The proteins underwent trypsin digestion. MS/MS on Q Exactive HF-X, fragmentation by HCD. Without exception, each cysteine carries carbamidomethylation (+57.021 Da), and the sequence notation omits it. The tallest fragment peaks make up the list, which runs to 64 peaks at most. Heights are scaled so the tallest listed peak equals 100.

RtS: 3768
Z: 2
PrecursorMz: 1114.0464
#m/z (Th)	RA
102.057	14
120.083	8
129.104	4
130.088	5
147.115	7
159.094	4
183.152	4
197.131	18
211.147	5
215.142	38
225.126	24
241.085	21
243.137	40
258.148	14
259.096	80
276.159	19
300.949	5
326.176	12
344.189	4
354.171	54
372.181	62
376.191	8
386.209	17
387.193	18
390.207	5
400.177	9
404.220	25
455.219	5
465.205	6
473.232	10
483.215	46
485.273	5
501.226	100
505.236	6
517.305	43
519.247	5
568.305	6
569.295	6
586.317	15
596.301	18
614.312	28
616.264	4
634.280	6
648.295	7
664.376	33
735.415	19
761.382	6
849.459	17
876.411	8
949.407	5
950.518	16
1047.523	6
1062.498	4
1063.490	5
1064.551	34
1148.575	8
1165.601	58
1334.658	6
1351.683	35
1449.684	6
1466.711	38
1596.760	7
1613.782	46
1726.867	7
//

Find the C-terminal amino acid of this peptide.
Lysine (K)

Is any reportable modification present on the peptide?
No, there is none to report.

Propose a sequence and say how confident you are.
* EIEEIFDWTNTNAFLQEK: 99%

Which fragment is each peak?
102.057 -> a1, 120.083 -> immonium F, 129.104 -> y1-H2O, 130.088 -> y1-NH3, 147.115 -> y1, 159.094 -> immonium W, 215.142 -> a2, 225.126 -> b2-H2O, 241.085 -> int. EE-H2O, 243.137 -> b2, 258.148 -> y2-H2O, 259.096 -> int. EE, 276.159 -> y2, 344.189 -> a3, 354.171 -> b3-H2O, 372.181 -> b3, 376.191 -> int. IFD, 386.209 -> y3-H2O, 387.193 -> y3-NH3, 390.207 -> int. EIF, 404.220 -> y3, 473.232 -> a4, 483.215 -> b4-H2O, 501.226 -> b4, 505.236 -> int. EIFD, 517.305 -> y4, 586.317 -> a5, 596.301 -> b5-H2O, 614.312 -> b5, 664.376 -> y5, 735.415 -> y6, 761.382 -> b6, 849.459 -> y7, 876.411 -> b7, 1047.523 -> y9-NH3, 1062.498 -> b8, 1064.551 -> y9, 1148.575 -> y10-NH3, 1165.601 -> y10, 1334.658 -> y11-NH3, 1351.683 -> y11, 1449.684 -> y12-NH3, 1466.711 -> y12, 1596.760 -> y13-NH3, 1613.782 -> y13, 1726.867 -> y14